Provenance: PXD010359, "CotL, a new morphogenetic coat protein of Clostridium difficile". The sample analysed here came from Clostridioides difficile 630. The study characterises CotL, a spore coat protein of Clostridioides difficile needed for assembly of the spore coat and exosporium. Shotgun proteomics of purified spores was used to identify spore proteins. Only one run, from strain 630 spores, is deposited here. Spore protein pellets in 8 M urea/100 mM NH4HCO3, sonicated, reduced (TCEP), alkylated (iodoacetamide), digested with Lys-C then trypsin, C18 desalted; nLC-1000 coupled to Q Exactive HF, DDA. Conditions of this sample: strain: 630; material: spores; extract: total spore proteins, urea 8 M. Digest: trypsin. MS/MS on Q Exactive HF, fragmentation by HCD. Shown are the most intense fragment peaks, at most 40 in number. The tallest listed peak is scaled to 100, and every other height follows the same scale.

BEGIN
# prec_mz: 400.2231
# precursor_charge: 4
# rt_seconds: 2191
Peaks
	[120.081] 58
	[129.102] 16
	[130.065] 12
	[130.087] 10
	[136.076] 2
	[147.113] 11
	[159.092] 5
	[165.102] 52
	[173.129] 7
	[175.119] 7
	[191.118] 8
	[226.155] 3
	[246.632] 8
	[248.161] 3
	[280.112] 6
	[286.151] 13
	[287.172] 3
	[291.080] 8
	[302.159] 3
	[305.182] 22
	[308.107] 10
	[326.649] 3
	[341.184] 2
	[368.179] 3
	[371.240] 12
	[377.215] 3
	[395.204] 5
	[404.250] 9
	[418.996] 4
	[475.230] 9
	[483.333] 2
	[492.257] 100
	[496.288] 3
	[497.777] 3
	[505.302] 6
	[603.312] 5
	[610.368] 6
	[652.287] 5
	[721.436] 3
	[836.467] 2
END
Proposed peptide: RELPPKDWATVGTK (0.99)
Mods: none
Precursor mass error: +0.6 ppm
Matched intensity: 28%
Backbone bonds with an ion: 9 of 13
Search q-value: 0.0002
Taxon: Clostridioides difficile
Precursor neutral mass: 1596.863 Da
Peaks accounted for:
147.11: y1
248.16: y2
305.18: y3
404.25: y4
505.30: y5
286.15: b2
496.29: b4
721.44: b6
836.47: b7
129.10: y1-18
130.09: y1-17
287.17: y3-18
191.12: b3-18(2+)
371.24: a3
341.18: int(PKD)
159.09: W immonium